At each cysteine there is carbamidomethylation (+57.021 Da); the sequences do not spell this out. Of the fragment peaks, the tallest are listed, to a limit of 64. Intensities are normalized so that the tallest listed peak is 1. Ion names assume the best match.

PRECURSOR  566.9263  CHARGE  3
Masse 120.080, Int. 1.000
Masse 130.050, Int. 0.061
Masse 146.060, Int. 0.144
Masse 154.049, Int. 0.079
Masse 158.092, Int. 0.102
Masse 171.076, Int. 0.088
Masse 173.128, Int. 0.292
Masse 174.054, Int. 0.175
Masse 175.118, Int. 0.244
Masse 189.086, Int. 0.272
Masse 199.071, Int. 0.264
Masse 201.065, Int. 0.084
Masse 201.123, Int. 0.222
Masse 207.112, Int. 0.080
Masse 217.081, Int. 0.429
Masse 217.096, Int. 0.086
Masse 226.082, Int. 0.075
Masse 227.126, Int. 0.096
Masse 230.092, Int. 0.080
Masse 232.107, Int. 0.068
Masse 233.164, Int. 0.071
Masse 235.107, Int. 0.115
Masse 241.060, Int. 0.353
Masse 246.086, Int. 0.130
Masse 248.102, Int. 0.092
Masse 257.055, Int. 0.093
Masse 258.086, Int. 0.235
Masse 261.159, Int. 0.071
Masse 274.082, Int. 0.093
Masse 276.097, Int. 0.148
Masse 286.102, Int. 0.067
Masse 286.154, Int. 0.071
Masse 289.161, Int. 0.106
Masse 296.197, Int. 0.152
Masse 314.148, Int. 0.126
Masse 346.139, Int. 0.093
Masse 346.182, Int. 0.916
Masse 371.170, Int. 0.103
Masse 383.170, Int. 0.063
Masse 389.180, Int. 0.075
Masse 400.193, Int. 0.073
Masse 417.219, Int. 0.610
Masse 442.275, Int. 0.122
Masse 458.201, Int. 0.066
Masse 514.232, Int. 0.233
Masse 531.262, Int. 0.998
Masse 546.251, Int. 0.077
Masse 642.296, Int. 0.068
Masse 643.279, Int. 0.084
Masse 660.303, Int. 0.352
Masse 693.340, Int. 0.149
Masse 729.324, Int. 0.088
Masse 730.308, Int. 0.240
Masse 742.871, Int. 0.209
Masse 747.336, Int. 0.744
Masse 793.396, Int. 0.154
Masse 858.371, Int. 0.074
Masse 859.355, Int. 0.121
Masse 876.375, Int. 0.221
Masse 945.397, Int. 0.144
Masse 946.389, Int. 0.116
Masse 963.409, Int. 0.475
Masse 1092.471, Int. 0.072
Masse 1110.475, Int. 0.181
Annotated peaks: y1 = 175.118, y2 = 289.161, y3 = 346.182, y4 = 417.219, y5 = 531.262, y6 = 660.303, y7 = 747.336, y8 = 876.375, y9 = 963.409, y10 = 1110.475, b2 = 276.097, b3 = 389.180, y1-NH3 = 158.092, y4-NH3 = 400.193, y5-NH3 = 514.232, y6-H2O = 642.296, y6-NH3 = 643.279, y7-H2O = 729.324, y7-NH3 = 730.308, y8-H2O = 858.371, y8-NH3 = 859.355, y9-H2O = 945.397, y9-NH3 = 946.389, y10-H2O = 1092.471, b2-H2O = 258.086, b3-H2O = 371.170, b4-H2O = 458.201, a2 = 248.102, internal LS-CO = 173.128, internal SE-CO = 189.086, internal SE-H2O = 199.071, internal LS = 201.123, internal FS-CO = 207.112, internal SE = 217.081, internal FS-H2O = 217.096, internal LF-CO = 233.164, internal FS = 235.107, internal LF = 261.159, imm F = 120.080
Sequence: GW(diox)LSLFSESENAGNR (good)
Precursor mass error: -4.4 ppm; Share of listed intensity explained: 77%; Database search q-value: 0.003; Protein: Ammonia monooxygenase subunit B (amoB, A0A060HVN7); Position in protein: 76-90; Observed mass: 1697.757 Da

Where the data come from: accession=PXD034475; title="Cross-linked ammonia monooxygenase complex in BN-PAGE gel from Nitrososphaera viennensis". Sample species: Nitrososphaera viennensis EN76. Sample details: strain: EN76; material: membrane protein complex (ammonia monooxygenase band); treatment: DSSO cross-linking; medium: freshwater medium with ammonium chloride and pyruvate, continuous culture; extract: DDM membrane extract, BN-PAGE band 7. Enzyme: trypsin. The spectra come from Q Exactive HF, and fragmentation was by HCD.